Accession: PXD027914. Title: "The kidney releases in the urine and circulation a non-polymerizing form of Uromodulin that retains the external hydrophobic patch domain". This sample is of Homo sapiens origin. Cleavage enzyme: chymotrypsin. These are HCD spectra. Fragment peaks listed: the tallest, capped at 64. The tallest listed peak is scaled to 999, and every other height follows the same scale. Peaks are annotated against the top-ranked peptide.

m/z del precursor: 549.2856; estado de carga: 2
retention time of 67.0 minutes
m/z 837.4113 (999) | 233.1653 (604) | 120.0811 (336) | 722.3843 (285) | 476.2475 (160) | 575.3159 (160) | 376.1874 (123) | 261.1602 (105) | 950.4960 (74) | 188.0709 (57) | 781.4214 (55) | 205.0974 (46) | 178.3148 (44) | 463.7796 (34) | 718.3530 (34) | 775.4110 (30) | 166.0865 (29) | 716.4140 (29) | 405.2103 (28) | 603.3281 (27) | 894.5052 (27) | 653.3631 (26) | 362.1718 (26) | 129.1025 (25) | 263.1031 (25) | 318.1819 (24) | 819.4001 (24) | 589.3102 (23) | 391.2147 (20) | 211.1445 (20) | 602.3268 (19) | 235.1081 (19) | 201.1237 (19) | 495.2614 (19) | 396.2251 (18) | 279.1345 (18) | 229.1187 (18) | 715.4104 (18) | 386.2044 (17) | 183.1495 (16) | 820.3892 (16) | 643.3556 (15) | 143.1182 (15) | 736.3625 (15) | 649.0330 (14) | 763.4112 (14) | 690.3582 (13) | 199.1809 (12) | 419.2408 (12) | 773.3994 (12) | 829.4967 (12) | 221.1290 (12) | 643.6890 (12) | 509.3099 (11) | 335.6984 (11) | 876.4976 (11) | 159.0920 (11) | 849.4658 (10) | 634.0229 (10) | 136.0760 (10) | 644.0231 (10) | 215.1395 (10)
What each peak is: 405.2103 -> y3 +RET, 476.2475 -> y4 +A, 575.3159 -> y5 +V, 722.3843 -> y6 +F, 837.4113 -> y7 +D, 950.4960 -> y8 +I, 261.1602 -> b2 +FI, 376.1874 -> b3 +D, 849.4658 -> b7, 819.4001 -> y7-H2O, 820.3892 -> y7-NH3, 233.1653 -> a2, 201.1237 -> ID-CO internal, 229.1187 -> ID internal, 235.1081 -> DF-CO internal, 263.1031 -> DF internal, 318.1819 -> FVA internal, 362.1718 -> DFV internal, 120.0811 -> imm F
Sequence: FIDFVARET - 99%
Chemical formula: C51H76N12O15 | Matched intensity: 77% | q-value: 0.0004 | Protein: Kininogen-1 (KNG1, P01042) | Residues: 318-326 | Taxon: Homo sapiens | Measured neutral mass: 1096.557 Da | Termini: one end was not made by the enzyme | Residues the ladder does not order: E8-T9